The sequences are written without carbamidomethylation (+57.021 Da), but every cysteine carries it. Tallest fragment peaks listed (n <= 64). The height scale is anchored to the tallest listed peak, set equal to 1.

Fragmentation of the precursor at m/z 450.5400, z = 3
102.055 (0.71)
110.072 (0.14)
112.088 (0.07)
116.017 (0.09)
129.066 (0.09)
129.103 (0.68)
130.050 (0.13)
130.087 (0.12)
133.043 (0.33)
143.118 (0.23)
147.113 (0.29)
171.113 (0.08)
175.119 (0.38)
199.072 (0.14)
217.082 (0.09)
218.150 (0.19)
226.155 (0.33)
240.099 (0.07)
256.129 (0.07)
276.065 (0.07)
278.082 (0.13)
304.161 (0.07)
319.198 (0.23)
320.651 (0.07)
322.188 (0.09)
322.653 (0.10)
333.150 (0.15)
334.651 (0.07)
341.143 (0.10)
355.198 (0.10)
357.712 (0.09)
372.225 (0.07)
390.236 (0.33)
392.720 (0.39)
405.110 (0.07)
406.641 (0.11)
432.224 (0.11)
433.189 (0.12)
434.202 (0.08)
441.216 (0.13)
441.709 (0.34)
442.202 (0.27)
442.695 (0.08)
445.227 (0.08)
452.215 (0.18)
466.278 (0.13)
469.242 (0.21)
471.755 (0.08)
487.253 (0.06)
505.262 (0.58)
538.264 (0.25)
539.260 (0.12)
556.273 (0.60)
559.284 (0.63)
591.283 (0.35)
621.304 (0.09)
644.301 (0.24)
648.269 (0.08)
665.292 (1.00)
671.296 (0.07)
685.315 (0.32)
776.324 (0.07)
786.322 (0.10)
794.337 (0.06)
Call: KPENSECDATAK
Estimated probability: 99%
Calculated mass: 1348.5929 Da
Cleavages seen: 10 of 11
Neutral mass: 1348.598 Da
Peak annotations: imm E (102.055) | y1-H2O (129.103) | y1-NH3 (130.087) | imm C(cam) (133.043) | y1 (147.113) | SE-H2O internal (199.072) | SE internal (217.082) | y2 (218.150) | b2 (226.155) | CD internal (276.065) | y3 (319.198) | y6²⁺ (333.150) | b6-NH3²⁺ (334.651) | PEN internal (341.143) | b3 (355.198) | y4-H2O (372.225) | y4 (390.236) | ECD internal (405.110) | b4-NH3 (452.215) | b4 (469.242) | y5-H2O (487.253) | y5 (505.262) | b5-H2O (538.264) | b5 (556.273) | y6-NH3 (648.269) | y6 (665.292) | b6 (685.315) | y7-H2O (776.324) | y7 (794.337)

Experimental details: Taxonomy: Homo sapiens. The sample: material: glioblastoma cell line cells. The data were collected using HCD fragmentation.